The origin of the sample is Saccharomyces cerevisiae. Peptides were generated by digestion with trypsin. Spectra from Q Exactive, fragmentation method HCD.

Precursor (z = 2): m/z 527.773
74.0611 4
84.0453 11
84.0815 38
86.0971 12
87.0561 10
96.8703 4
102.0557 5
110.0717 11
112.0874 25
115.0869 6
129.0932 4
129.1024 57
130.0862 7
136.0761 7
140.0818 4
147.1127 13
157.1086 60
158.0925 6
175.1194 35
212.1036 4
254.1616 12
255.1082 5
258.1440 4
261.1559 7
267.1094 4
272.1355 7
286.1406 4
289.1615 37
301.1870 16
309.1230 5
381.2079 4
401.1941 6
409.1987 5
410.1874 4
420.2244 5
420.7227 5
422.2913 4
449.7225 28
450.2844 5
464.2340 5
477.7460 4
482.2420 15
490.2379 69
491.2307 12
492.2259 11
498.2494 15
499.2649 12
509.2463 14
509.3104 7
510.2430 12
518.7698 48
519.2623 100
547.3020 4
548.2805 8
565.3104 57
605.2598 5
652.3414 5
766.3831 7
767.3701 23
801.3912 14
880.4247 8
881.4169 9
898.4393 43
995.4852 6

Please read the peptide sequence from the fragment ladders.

For precursor m/z 527.773 and charge 2+: neutral mass 1053.531 Da.

y ions read from the C-terminal end; the starting point is water plus a proton (19.018):
y1 175.1194: +156.1016 = R
y2 289.1615: +114.0421 = N
y4 490.2379: +201.0764 = a gap consistent with N + S
y5 605.2598: +115.0219 = D
y7 801.3912: +196.1314 = a gap consistent with P + V
y8 898.4393: +97.0481 = P
Last y ion to MH+: 156.10 = R

The b-ion series, read from the N-terminus, with a start of 1.007 (one proton):
b2 254.1616: +253.1543 = a gap consistent with P + R
b4 450.2844: +196.1228 = a gap consistent with P + V
b5 565.3104: +115.0260 = D
b6 652.3414: +87.0310 = S
b7 766.3831: +114.0417 = N
b8 880.4247: +114.0416 = N
Taking water and the last b ion from MH+ leaves 156.10 = R

Together the steps give RP[196.1228]DSNNR, with each open stretch written as its mass.

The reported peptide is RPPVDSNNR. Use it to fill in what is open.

196.1228: PV, 196.121 by calculation
Peptide mass: 1053.532 Da (calculated).

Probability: 0.99
Peak labels:
- 87.0561: Imm-N
- 112.0874: Imm-R-NH3
- 157.1086: y1-H2O
- 158.0925: y1-NH3
- 175.1194: y1
- 254.1616: b2
- 272.1355: y2-NH3
- 289.1615: y2
- 401.1941: y7^2
- 422.2913: a4
- 449.7225: y8^2
- 450.2844: b4
- 490.2379: y4
- 518.7698: prec-H2O^2
- 519.2623: prec-NH3^2
- 547.3020: b5-H2O
- 548.2805: b5-NH3
- 565.3104: b5
- 605.2598: y5
- 652.3414: b6
- 766.3831: b7
- 801.3912: y7
- 880.4247: b8
- 881.4169: y8-NH3
- 898.4393: y8